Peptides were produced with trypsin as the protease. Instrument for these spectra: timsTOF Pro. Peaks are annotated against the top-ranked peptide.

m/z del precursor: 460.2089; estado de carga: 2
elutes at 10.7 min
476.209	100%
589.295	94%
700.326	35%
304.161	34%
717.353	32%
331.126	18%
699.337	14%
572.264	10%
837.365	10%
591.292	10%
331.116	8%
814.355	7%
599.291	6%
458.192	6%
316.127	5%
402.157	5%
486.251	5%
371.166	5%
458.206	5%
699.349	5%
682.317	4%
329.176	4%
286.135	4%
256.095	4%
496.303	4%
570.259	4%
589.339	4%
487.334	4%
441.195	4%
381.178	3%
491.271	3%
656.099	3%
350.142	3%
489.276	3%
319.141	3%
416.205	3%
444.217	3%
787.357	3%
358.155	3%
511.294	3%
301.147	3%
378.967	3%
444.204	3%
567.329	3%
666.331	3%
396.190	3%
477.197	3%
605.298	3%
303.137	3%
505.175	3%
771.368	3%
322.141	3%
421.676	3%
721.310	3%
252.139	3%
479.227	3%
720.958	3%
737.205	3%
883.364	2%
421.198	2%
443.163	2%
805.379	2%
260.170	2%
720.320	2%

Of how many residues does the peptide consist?
It contains 8 residues.

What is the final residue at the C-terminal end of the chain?
Arginine (R).

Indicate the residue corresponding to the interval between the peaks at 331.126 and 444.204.
A residue mass of 113.084, that of leucine or isoleucine (L/I), matches the observed gap of 113.078.

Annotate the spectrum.
y2 (304.161), y4 (476.209), y5 (589.295), y6 (717.353), b3 (331.126), b4 (444.204), y3-NH3 (402.157), y4-H2O (458.206), y5-NH3 (572.264), y6-H2O (699.337), y6-NH3 (700.326), y7-NH3 (787.357)

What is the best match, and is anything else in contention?
DSQLGDER
ID confidence: 99%

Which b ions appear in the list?
b3 and b4.

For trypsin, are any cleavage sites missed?
There are none.